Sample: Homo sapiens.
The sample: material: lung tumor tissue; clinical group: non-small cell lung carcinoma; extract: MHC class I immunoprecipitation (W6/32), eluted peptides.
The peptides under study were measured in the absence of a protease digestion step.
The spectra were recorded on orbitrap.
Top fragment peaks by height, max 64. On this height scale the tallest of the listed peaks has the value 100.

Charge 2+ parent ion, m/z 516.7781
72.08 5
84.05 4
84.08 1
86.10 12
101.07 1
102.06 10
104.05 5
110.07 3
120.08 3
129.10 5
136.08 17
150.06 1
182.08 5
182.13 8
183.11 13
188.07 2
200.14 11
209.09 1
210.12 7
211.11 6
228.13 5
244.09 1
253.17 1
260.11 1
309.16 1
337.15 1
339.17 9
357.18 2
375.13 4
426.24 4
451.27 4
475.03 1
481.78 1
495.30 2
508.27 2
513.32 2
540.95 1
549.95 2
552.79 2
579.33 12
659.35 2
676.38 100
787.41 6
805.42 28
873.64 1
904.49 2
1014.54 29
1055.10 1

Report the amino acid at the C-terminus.
Tyrosine, Y.

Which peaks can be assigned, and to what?
y1 182.08 | y3 451.27 | y5 579.33 | y6 676.38 | y7 805.42 | y8 904.49 | b2 228.13 | b3 357.18 | b8 2+ 426.24 | y6-NH3 659.35 | y7-H2O 787.41 | b2-H2O 210.12 | b2-NH3 211.11 | b3-H2O 339.17 | a1 101.07 | a2 200.14 | internal-PGALR 495.30 | imm V 72.08 | imm E-H2O 84.05 | imm L/I 86.10 | imm E 102.06 | imm Y 136.08

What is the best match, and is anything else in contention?
1. QVEPGALRY | 0.99

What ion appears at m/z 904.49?
The peak at m/z 904.49 is the ion y8, which here means the last 8 residues (VEPGALRY), charge 1+.

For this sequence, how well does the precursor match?
That is an error of +1.6 ppm, since the calculated m/z is 516.7773.

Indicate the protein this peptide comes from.
Obscurin-like protein 1 (OBSL1, O75147), residues 662 to 670.